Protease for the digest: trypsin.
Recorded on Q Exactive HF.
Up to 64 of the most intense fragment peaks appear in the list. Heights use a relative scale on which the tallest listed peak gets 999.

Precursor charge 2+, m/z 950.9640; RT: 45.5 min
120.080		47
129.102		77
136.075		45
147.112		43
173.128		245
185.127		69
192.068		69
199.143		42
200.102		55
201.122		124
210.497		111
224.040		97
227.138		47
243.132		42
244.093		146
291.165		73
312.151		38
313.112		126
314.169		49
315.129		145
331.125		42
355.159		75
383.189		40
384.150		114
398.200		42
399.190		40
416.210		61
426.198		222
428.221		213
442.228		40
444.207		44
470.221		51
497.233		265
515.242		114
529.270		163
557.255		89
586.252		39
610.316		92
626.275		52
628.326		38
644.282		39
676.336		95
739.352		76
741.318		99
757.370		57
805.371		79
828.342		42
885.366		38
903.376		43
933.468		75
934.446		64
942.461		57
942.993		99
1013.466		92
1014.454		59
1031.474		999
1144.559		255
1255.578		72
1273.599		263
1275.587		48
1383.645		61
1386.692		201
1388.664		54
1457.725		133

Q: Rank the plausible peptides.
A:
1. SIDGAALEIPEEFTHSGK, very strong

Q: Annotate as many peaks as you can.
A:
- 120.08: immonium F
- 129.10: y1-H2O+
- 147.11: y1+
- 173.13: a2+
- 185.13: internal-AL
- 200.10: internal-GAA
- 201.12: b2+
- 243.13: internal-LE
- 244.09: internal-DGA
- 291.17: y3+
- 314.17: internal-ALE
- 315.13: internal-DGAA
- 355.16: b4-H2O+
- 416.21: a5+
- 426.20: b5-H2O+
- 428.22: y4+
- 444.21: b5+
- 497.23: b6-H2O+
- 515.24: b6+
- 529.27: y5+
- 610.32: b7-H2O+
- 628.33: b7+
- 676.34: y6+
- 739.35: b8-H2O+
- 741.32: internal-PEEFTH
- 757.37: b8+
- 805.37: y7+
- 942.46: precursor-NH3++
- 1013.47: y9-H2O+
- 1014.45: y9-NH3+
- 1031.47: y9+
- 1144.56: y10+
- 1255.58: y11-H2O+
- 1273.60: y11+
- 1386.69: y12+
- 1457.73: y13+

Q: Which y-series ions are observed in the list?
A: y1, y3, y4, y5, y6, y7, y9, y10, y11, y12 and y13.

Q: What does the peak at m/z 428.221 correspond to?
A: What appears at m/z 428.221 is y4+, namely the last 4 residues (HSGK), charge 1+.

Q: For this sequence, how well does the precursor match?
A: The calculated value is m/z 950.9680, and the resulting error is -4.2 ppm.

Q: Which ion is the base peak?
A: That's y9+ at m/z 1031.474, in other words the last 9 residues (PEEFTHSGK), charge 1+.